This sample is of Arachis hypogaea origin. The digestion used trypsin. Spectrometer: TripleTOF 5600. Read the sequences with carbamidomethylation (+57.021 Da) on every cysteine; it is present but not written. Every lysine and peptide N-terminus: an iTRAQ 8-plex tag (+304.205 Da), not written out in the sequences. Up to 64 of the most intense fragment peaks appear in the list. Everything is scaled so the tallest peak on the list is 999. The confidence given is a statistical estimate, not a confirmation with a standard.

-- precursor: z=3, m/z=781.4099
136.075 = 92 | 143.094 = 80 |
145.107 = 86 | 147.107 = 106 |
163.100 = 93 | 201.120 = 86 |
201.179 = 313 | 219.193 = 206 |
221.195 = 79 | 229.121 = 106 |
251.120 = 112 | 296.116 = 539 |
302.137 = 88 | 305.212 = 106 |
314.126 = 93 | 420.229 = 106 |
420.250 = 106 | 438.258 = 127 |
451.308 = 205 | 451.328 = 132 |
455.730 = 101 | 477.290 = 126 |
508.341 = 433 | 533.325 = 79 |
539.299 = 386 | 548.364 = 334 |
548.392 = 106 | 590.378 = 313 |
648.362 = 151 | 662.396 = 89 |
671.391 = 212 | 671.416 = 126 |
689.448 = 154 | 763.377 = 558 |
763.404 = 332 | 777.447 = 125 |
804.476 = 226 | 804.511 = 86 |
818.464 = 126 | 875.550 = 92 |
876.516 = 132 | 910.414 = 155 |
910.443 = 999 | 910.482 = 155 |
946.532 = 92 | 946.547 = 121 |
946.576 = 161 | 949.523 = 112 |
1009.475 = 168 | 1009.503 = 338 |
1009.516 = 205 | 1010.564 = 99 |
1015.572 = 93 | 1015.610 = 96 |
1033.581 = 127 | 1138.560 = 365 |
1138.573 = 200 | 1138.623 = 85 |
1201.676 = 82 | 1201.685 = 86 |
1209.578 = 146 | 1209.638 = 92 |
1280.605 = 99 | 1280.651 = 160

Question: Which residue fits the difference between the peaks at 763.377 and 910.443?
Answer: Measured gap 147.066 versus residue mass 147.068: a match to phenylalanine (F).

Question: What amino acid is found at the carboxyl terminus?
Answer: K (lysine).

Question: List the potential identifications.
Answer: DLDDFVEAALMFYGK [very high, 99%]

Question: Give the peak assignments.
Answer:
- y2, 508.341
- y3, 671.391
- y4, 818.464
- y5, 949.523
- b2, 533.325
- b3, 648.362
- b4, 763.377
- b5, 910.443
- b6, 1009.516
- b7, 1138.560
- b8, 1209.578
- b9, 1280.651
- imm Y, 136.075
- tag ion, 305.212

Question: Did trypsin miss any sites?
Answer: None were missed.

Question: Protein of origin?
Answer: Thioredoxin domain-containing protein (Ahy_B06g080930, A0A444YJP9), residues 568 to 582 (shared; other genes: 2).

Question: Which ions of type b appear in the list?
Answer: b2, b3, b4, b5, b6, b7, b8 and b9.

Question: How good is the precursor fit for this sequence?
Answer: The expected m/z is 781.4115, making the error -2.0 ppm.